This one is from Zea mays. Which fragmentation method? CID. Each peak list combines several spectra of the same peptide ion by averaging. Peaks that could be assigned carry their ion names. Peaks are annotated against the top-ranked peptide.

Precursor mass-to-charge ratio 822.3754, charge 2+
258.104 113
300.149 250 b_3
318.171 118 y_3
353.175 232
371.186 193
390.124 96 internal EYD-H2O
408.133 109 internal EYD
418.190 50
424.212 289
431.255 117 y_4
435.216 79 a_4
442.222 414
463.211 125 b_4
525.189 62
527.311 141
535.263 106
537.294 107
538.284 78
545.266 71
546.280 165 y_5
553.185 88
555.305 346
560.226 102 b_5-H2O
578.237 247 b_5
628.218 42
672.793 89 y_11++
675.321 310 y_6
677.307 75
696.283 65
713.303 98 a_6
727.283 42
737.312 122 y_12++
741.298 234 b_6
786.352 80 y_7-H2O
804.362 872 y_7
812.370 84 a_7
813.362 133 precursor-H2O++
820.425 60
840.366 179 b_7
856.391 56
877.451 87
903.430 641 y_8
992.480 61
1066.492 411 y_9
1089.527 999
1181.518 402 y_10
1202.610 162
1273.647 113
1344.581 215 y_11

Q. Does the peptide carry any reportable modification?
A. No modifications to list.

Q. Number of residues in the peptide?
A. The peptide is 14 residues long.

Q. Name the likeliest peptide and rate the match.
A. GLEYDYVEEDLGNK (confidence 0.99)

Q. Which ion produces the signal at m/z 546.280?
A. m/z 546.280 corresponds to y_5, i.e. the last 5 residues (DLGNK), charge 1+.

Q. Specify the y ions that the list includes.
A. y3, y4, y5, y6, y7, y8, y9, y10, y11 and y12.